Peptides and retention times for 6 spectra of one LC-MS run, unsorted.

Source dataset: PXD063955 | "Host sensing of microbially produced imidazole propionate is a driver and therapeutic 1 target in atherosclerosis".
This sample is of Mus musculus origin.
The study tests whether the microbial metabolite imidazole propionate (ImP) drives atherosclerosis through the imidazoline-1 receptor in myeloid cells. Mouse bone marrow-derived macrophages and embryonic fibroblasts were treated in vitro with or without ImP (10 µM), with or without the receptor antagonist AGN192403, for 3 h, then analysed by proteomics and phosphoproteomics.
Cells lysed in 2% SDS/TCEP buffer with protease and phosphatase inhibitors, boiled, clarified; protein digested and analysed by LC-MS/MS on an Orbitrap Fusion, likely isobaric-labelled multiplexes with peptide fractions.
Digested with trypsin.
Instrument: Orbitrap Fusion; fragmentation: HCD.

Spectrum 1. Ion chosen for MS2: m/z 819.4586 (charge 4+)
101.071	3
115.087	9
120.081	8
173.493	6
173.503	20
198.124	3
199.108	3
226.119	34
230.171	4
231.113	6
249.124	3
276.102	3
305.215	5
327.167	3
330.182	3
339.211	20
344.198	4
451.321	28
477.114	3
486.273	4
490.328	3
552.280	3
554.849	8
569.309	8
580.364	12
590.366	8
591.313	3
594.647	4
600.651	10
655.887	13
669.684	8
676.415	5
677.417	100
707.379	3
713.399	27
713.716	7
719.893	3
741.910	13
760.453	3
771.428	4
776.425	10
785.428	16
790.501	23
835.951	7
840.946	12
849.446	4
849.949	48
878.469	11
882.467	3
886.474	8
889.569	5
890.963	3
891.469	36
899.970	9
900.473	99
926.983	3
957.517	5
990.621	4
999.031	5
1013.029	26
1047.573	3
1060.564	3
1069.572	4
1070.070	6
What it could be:
1. (tmtpro)-K(tmtpro)IEEAMDGSETPQLFTVLPEK(tmtpro) [almost certain]
Matched peaks:
m/z 101.071: Q immonium
m/z 120.081: F immonium
m/z 198.124: internal PQ-CO
m/z 199.108: internal TP
m/z 226.119: internal PQ
m/z 231.113: internal FT-H2O
m/z 249.124: internal FT
m/z 305.215: cleaved tag
m/z 327.167: internal TPQ
m/z 339.211: y(3)(2+)
m/z 451.321: y(1)
m/z 486.273: internal PQLF
m/z 490.328: b(3)(2+)
m/z 554.849: b(4)(2+)
m/z 580.364: y(2)
m/z 590.366: b(5)(2+)
m/z 655.887: b(6)(2+)
m/z 677.417: y(3)
m/z 713.399: b(7)(2+)
m/z 741.910: b(8)(2+)
m/z 776.425: b(9)-H2O(2+)
m/z 785.428: b(9)(2+)
m/z 790.501: y(4)
m/z 840.946: b(10)-H2O(2+)
m/z 849.949: b(10)(2+)
m/z 889.569: y(5)
m/z 891.469: b(11)-H2O(2+)
m/z 900.473: b(11)(2+)
m/z 990.621: y(6)
m/z 1013.029: b(13)(2+)
m/z 1060.564: b(14)-H2O(2+)
m/z 1069.572: b(14)(2+)
m/z 1070.070: b(14)(2+) 13C
tR = 278.8 min

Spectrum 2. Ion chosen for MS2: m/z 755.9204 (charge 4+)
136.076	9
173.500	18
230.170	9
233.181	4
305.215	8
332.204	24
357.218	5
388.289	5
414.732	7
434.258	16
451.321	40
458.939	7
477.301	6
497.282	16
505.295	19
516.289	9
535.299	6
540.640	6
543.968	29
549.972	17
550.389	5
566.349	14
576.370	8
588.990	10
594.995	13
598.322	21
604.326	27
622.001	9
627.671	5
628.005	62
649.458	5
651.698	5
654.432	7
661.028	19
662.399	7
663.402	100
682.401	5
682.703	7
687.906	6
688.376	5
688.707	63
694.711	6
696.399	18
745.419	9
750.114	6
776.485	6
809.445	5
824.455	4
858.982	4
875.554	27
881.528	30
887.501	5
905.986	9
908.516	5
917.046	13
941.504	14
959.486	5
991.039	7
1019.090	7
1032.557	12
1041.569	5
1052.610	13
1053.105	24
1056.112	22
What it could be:
1. (tmtpro)-ATVHDNK(tmtpro)DGTYAVTYIPDK(tmtpro) [almost certain]
Matched peaks:
m/z 136.076: Y immonium
m/z 305.215: cleaved tag
m/z 332.204: y(3)(2+)
m/z 357.218: b(4)(2+)
m/z 414.732: b(5)(2+)
m/z 451.321: y(1)
m/z 458.939: b(7)(3+)
m/z 477.301: b(2)
m/z 497.282: b(8)(3+)
m/z 516.289: b(9)(3+)
m/z 549.972: b(10)(3+)
m/z 566.349: y(2)
m/z 576.370: b(3)
m/z 604.326: b(11)(3+)
m/z 628.005: b(12)(3+)
m/z 661.028: b(13)(3+)
m/z 663.402: y(3)
m/z 687.906: b(7)(2+)
m/z 694.711: b(14)(3+)
m/z 745.419: b(8)(2+)
m/z 776.485: y(4)
m/z 824.455: b(10)(2+)
m/z 905.986: b(11)(2+)
m/z 941.504: b(12)(2+)
m/z 991.039: b(13)(2+)
m/z 1032.557: b(14)-H2O(2+)
m/z 1041.569: b(14)(2+)
tR = 131.0 min

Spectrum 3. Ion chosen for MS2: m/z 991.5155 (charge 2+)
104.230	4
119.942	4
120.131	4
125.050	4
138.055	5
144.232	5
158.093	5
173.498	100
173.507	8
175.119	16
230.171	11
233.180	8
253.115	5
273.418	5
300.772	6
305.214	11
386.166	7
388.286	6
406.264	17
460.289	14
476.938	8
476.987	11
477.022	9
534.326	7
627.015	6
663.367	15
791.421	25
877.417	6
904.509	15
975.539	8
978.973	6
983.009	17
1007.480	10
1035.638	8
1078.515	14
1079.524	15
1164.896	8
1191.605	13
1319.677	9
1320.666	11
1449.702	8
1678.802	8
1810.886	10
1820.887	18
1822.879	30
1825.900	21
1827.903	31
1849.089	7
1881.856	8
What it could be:
1. (tmtpro)-TQEQLASEMAELTAR [almost certain]
Matched peaks:
m/z 158.093: y(1)-NH3
m/z 175.119: y(1)
m/z 305.214: cleaved tag
m/z 386.166: internal QEQ
m/z 406.264: b(1)
m/z 460.289: y(4)
m/z 534.326: b(2)
m/z 663.367: b(3)
m/z 791.421: b(4)
m/z 904.509: b(5)
m/z 975.539: b(6)
m/z 983.009: prec-NH3(2+)
m/z 1007.480: y(9)
m/z 1078.515: y(10)
m/z 1079.524: y(10) 13C
m/z 1191.605: b(8)
m/z 1319.677: y(12)
tR = 199.7 min

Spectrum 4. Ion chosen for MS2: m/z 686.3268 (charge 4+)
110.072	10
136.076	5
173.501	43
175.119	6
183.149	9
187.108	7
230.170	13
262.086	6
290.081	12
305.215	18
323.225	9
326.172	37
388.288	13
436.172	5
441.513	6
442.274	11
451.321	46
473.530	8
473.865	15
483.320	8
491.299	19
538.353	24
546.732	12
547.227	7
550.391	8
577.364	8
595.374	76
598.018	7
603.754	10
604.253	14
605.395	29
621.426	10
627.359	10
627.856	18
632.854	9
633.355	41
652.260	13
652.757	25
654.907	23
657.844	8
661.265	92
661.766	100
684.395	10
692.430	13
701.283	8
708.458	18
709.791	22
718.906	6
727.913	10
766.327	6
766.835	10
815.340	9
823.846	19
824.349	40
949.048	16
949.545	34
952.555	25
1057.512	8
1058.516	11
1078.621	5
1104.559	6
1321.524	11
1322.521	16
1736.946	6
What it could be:
1. (tmtpro)-HTGC(cam)C(cam)GDNDPIDVC(cam)EIGSK(tmtpro) [almost certain]
Matched peaks:
m/z 110.072: H immonium
m/z 305.215: cleaved tag
m/z 326.172: internal DPI
m/z 442.274: b(1)
m/z 451.321: y(1)
m/z 538.353: y(2)
m/z 546.732: b(7)(2+)
m/z 577.364: y(3)-H2O
m/z 595.374: y(3)
m/z 603.754: b(8)(2+)
m/z 604.253: b(8)(2+) 13C
m/z 652.260: b(9)-H2O(2+)
m/z 652.757: b(9)-NH3(2+)
m/z 661.265: b(9)(2+)
m/z 661.766: b(9)(2+) 13C
m/z 701.283: b(10)-NH3(2+)
m/z 708.458: y(4)
m/z 709.791: b(10)(2+)
m/z 766.327: b(11)(2+)
m/z 766.835: b(11)(2+) 13C
m/z 815.340: b(12)-NH3(2+)
m/z 823.846: b(12)(2+)
m/z 1321.524: b(9)
m/z 1322.521: b(9) 13C
tR = 119.9 min

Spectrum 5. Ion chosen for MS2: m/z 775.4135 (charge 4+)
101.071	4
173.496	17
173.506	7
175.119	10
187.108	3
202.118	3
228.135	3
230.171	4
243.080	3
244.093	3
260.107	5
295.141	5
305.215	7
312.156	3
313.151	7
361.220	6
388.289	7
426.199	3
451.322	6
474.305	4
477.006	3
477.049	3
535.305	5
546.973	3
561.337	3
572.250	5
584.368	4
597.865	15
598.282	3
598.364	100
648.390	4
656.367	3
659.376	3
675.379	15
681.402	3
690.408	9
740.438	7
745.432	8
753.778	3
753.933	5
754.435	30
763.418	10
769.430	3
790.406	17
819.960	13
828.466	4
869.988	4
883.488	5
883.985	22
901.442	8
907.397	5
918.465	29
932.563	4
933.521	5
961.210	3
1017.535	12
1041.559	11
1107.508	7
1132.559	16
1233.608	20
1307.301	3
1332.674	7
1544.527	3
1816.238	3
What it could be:
1. (tmtpro)-TEIDK(tmtpro)PSQMQVTDVQDNSISVR [almost certain]
Matched peaks:
m/z 101.071: Q immonium
m/z 175.119: y(1)
m/z 187.108: internal SV
m/z 228.135: internal QV
m/z 244.093: internal QD
m/z 260.107: internal QM
m/z 295.141: internal PSQ-H2O
m/z 305.215: cleaved tag
m/z 313.151: internal PSQ
m/z 361.220: y(3)
m/z 474.305: y(4)
m/z 535.305: b(2)
m/z 561.337: y(5)
m/z 572.250: internal PSQMQ
m/z 598.364: b(5)(2+)
m/z 648.390: b(3)
m/z 675.379: y(6)
m/z 681.402: b(7)-H2O(2+)
m/z 690.408: b(7)(2+)
m/z 745.432: b(8)-H2O(2+)
m/z 754.435: b(8)(2+)
m/z 763.418: b(4)
m/z 790.406: y(7)
m/z 819.960: b(9)(2+)
m/z 883.985: b(10)(2+)
m/z 901.442: y(8)-NH3
m/z 918.465: y(8)
m/z 933.521: b(11)(2+)
m/z 1017.535: y(9)
m/z 1041.559: b(13)(2+)
m/z 1132.559: y(10)
m/z 1233.608: y(11)
m/z 1332.674: y(12)
tR = 148.7 min

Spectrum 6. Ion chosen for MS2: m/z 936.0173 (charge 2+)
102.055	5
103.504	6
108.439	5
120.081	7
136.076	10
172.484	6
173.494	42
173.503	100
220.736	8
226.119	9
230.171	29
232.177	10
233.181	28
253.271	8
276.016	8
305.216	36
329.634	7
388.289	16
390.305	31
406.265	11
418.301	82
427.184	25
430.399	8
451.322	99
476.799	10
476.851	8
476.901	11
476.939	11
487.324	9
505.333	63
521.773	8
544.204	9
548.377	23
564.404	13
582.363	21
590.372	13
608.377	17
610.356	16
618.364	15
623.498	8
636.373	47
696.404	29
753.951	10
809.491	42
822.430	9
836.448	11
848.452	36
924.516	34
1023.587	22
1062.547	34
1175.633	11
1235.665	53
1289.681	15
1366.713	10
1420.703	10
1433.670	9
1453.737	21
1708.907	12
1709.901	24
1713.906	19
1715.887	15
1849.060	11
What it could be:
1. (tmtpro)-ISMPDVDLNMK(tmtpro) [almost certain]
Matched peaks:
m/z 305.216: cleaved tag
m/z 390.305: a(1)
m/z 418.301: b(1)
m/z 427.184: internal PDVD
m/z 451.322: y(1)
m/z 487.324: b(2)-H2O
m/z 505.333: b(2)
m/z 582.363: y(2)
m/z 608.377: a(3)
m/z 618.364: b(3)-H2O
m/z 636.373: b(3)
m/z 696.404: y(3)
m/z 809.491: y(4)
m/z 848.452: b(5)
m/z 924.516: y(5)
m/z 1023.587: y(6)
m/z 1062.547: b(7)
m/z 1175.633: b(8)
m/z 1235.665: y(8)
m/z 1289.681: b(9)
m/z 1366.713: y(9)
m/z 1453.737: y(10)
tR = 247.1 min